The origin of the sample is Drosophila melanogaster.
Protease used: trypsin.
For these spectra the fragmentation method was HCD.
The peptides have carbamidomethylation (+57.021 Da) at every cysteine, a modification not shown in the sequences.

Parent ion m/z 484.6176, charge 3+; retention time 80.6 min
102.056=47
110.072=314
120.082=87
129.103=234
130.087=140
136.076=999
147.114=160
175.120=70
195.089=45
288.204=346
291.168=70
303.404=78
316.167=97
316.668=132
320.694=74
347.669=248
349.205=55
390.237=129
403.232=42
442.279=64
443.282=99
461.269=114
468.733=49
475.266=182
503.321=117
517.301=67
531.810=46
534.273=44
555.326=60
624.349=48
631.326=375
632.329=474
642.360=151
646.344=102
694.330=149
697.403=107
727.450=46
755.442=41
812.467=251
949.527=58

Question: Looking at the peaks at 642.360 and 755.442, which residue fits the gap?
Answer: Here the gap is 113.082, a match for leucine or isoleucine (L/I) with its residue mass of 113.084.

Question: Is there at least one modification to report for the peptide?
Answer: No reportable modification.

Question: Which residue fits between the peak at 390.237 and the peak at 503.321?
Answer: Gap of 113.084 observed, consistent with residue mass 113.084 for leucine or isoleucine (L/I).

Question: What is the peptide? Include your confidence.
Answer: IRVGESLGHIVGSK, 99%

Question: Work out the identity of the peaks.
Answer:
102.056: immonium E
110.072: immonium H
129.103: y(1)-18
130.087: y(1)-17
147.114: y(1)
291.168: y(3)
320.694: y(6)^2+
349.205: y(7)^2+
390.237: y(4)
475.266: b(9)^2+
503.321: y(5)
531.810: b(10)^2+
555.326: b(5)
624.349: b(6)-18
642.360: b(6)
697.403: y(7)
727.450: a(7)
755.442: b(7)
812.467: b(8)
949.527: b(9)

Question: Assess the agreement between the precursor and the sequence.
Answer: The computed m/z is 484.6158; the error is therefore +3.7 ppm.

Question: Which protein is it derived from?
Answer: Phosphatidylserine decarboxylase proenzyme, mitochondrial (Pisd, Q9VCE0), residues 434 to 447.